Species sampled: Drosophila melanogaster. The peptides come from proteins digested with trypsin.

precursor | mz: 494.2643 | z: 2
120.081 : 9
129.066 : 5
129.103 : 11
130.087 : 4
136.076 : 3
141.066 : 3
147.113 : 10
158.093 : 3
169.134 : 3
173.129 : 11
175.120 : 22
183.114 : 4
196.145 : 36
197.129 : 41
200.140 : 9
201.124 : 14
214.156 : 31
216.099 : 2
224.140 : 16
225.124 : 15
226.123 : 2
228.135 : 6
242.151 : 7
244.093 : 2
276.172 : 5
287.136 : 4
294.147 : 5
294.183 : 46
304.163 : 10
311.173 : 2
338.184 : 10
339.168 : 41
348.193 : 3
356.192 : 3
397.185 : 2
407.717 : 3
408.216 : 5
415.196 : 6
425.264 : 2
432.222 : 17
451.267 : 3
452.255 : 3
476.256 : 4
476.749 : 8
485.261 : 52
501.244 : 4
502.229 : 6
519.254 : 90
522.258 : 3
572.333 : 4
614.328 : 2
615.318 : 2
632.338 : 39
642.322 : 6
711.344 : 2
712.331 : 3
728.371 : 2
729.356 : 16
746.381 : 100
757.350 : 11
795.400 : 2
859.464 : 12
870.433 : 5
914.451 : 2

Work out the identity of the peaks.
y6+: 746.381
y4+: 519.254
precursor-H2O++: 485.261
b3-NH3+: 339.168
y5+: 632.338
a2+: 214.156
y1+: 175.120
y3+: 432.222
b2-H2O+: 224.140
y6-NH3+: 729.356
b2-NH3+: 225.124
int. LS: 201.124
y7+: 859.464
int. LS-CO: 173.129
b3-H2O+: 338.184
y2+: 304.163
int. LN-CO: 200.140
b2+: 242.151
y3-NH3+: 415.196
y4-NH3+: 502.229
int. LN: 228.135
int. LS-H2O: 183.114
y2-NH3+: 287.136
y4-H2O+: 501.244
y1-NH3+: 158.093
b3+: 356.192
b4-H2O+: 451.267
b4-NH3+: 452.255
y5-H2O+: 614.328
int. SQ: 216.099
b7-H2O+: 795.400
y6-H2O+: 728.371
y5-NH3+: 615.318

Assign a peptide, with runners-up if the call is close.
QLNLSQER - 99%

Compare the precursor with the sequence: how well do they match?
Error in ppm: -0.5 (calculated m/z 494.2645).

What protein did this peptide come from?
IP13307p (CG15415, Q4V527), residues 330 to 337; the same sequence is also encoded elsewhere (other genes: 1).